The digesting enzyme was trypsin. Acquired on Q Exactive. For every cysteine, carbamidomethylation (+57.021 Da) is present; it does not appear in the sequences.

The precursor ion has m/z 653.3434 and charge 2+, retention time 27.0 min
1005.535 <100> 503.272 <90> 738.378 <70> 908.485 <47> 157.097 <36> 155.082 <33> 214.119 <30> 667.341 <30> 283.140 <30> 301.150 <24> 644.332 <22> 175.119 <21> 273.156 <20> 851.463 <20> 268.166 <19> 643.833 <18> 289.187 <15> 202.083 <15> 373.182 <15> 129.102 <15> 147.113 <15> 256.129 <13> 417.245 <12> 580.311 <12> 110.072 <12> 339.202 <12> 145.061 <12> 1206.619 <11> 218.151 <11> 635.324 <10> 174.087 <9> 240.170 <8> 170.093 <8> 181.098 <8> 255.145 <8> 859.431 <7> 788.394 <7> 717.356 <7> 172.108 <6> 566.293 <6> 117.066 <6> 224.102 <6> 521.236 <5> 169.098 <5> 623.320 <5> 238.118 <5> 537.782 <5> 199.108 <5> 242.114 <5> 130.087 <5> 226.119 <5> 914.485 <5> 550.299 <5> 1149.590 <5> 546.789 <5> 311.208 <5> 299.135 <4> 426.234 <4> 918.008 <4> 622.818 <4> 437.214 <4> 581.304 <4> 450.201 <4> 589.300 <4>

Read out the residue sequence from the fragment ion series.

Precursor at m/z 653.3434 and 2+, hence neutral mass 1304.672 Da.

The y-ion series, read from the C-terminus, with a start of 19.018 (water plus a proton):
y1 147.113: +128.095 = K
y2 218.151: +71.038 = A
y3 289.187: +71.036 = A
y4 417.245: +128.058 = Q
y5 580.311: +163.066 = Y
y6 667.341: +87.030 = S
y7 738.378: +71.037 = A
y8 851.463: +113.085 = L/I
y9 908.485: +57.022 = G
y10 1005.535: +97.050 = P
y12 1149.590: +144.055 = possibly G + S
y13 1206.619: +57.029 = G
MH+ minus the last y ion: 99.06 = V

b series from the N-terminal end, starting value H+ (1.007):
b(n) 157.097: +156.090 = possibly R, or G + V
b(n) 214.119: +57.022 = G
b(n) 301.150: +87.031 = S

The match is the peptide VGGSPGIASYQAAK. Its calculated mass is 1304.672 Da. The mass differences alone cannot distinguish L from I.

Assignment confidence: near certain
Interpreted peaks:
ion	m/z
y_1	147.113
y_2	218.151
y_3	289.187
y_4	417.245
y_5	580.311
y_6	667.341
y_7	738.378
y_8	851.463
y_8(2+)	426.234
y_9	908.485
y_10	1005.535
y_10(2+)	503.272
y_11(2+)	546.789
y_12	1149.590
y_13	1206.619
b_2	157.097
b_3	214.119
b_4	301.150
y_1-NH3	130.087
y_11-H2O(2+)	537.782
y_12-H2O(2+)	566.293
b_4-H2O	283.140
b_6-H2O	437.214
b_7-H2O	550.299
a_2	129.102
a_4	273.156
precursor-H2O(2+)	644.332
int(GS-CO)	117.066
int(GS)	145.061
int(PG)	155.082
int(GGS)	202.083
int(GSP-H2O)	224.102
int(GSP)	242.114
int(PGI)	268.166
int(GGSP)	299.135
int(PGIA)	339.202
int(ASYQ)	450.201
int(PGIASY)	589.300